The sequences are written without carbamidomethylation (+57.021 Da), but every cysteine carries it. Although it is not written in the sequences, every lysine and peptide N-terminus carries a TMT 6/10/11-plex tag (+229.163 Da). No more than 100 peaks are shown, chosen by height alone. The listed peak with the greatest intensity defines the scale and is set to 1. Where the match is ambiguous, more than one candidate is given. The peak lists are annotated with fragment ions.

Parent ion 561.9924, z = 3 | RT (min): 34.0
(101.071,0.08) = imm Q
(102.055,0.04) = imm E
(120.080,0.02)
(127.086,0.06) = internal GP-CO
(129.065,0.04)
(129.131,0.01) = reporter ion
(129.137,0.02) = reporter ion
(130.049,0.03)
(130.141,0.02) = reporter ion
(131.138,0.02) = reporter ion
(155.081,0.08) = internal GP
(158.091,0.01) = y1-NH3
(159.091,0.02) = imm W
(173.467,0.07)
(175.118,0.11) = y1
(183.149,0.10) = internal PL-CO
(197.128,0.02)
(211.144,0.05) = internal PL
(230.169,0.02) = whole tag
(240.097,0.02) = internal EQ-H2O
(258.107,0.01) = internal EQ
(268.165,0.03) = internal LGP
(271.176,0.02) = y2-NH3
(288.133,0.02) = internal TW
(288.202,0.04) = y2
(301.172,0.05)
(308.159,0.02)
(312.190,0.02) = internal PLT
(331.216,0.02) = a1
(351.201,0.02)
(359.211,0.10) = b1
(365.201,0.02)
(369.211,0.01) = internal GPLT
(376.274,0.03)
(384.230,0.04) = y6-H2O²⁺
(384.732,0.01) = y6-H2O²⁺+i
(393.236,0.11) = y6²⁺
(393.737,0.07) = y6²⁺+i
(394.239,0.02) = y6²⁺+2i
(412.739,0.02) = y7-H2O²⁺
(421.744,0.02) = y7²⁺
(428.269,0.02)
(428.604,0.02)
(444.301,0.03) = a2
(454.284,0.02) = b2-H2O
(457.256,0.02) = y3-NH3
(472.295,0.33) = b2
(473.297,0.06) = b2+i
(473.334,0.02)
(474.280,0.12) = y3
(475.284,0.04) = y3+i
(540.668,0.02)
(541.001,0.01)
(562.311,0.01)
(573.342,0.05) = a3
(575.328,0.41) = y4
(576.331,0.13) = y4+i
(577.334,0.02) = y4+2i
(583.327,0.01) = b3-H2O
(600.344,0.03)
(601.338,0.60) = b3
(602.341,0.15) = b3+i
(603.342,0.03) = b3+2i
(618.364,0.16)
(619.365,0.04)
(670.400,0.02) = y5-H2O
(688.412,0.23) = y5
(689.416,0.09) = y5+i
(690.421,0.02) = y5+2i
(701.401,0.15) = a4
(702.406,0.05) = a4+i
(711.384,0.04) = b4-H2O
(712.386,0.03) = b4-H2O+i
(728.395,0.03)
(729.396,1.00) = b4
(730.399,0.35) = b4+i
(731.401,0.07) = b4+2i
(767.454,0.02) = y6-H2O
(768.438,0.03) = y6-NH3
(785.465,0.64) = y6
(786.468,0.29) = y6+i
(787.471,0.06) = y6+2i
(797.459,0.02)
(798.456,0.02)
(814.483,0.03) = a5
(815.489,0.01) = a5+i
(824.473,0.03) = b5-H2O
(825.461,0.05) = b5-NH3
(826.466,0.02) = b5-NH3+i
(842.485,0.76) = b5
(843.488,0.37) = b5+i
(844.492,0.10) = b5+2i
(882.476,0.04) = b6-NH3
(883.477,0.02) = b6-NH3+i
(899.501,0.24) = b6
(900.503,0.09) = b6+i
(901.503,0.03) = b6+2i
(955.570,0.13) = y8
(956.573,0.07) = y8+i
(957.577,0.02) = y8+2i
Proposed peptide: ELEQLGPLTWLR
Confidence: very high, 99%
Alternative assignments: none in contention
PTMs: only the fixed ones | Elemental formula: C75[13C]4H127N18[15N]O21 | Precursor error: -0.3 ppm | Share of listed intensity explained: 92% | Bond coverage: 11 of 11 | Taxon: Chaetomium thermophilum | Neutral mass: 1682.955 Da | Residues whose order the peaks leave open: none

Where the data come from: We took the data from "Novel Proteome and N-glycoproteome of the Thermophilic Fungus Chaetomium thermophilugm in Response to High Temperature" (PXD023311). The sample was sourced from Thermochaetoides thermophila. The protease here was trypsin. Setup: Q Exactive Plus, HCD.